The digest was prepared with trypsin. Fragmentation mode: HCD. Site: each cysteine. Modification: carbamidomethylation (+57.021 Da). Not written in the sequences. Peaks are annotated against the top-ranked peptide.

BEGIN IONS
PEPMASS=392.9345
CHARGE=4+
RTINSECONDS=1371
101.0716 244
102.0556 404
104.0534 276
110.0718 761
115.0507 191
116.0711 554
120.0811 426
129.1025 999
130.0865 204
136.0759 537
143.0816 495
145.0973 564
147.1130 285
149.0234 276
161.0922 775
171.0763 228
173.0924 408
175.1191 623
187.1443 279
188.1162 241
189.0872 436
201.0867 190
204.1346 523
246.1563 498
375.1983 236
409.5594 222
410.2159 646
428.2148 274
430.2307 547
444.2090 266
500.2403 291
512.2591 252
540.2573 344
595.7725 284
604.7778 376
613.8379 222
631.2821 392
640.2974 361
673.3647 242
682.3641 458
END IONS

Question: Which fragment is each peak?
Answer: 175.1191 is y1, 246.1563 is y2, 375.1983 is y3, 512.2591 is y4, 682.3641 is y6, 410.2159 is y7^2+, 540.2573 is y9^2+, 604.7778 is y10^2+, 640.2974 is y11^2+, 189.0872 is b2, 595.7725 is y10-18^2+, 171.0763 is b2-18, 161.0922 is a2, 145.0973 is int(TA-28), 173.0924 is int(TA), 201.0867 is int(AE), 102.0556 is immonium E, 104.0534 is immonium M, 110.0718 is immonium H

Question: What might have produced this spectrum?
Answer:
#1 TSTAEMEHGLHEAR | very high

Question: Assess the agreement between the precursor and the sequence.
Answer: Against the calculated m/z of 392.9335, the error is +2.5 ppm.

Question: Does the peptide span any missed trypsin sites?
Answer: No.

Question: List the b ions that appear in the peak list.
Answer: b2.

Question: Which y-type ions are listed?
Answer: y1, y2, y3, y4, y6, y7, y9, y10 and y11.